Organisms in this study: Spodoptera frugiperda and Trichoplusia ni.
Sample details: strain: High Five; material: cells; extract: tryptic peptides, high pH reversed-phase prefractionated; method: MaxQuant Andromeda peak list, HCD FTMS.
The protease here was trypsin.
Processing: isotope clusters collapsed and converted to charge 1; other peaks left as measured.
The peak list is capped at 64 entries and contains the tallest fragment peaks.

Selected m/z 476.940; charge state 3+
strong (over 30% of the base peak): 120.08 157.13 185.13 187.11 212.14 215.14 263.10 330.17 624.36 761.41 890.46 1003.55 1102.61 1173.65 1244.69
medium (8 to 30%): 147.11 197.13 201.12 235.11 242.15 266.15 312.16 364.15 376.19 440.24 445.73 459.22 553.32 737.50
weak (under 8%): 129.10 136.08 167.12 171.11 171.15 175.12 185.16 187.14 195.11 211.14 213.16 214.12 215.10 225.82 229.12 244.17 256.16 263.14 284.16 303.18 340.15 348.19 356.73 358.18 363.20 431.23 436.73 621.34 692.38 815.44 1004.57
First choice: AIAAVLEHALHAGR - 0.99
Modifications: none | Calculated mass: 1427.7997 Da | Explained intensity: 50% | Cleavages seen: 11 of 13 | Species: Trichoplusia ni | Order not shown by the fragments: A1-I2, A12-G13
Interpreted peaks: {"157.13": "a2", "167.12": "b2-H2O", "171.11": "int(AV)", "175.12": "y1", "185.13": "b2", "185.16": "int(VL-CO)", "213.16": "int(VL)", "242.15": "int(AAV)", "256.16": "b3", "303.18": "y3", "436.73": "y8-H2O 2+", "440.24": "y4", "445.73": "y8 2+", "553.32": "y5", "624.36": "y6", "761.41": "y7", "890.46": "y8", "1003.55": "y9", "1102.61": "y10", "1173.65": "y11", "1244.69": "y12"}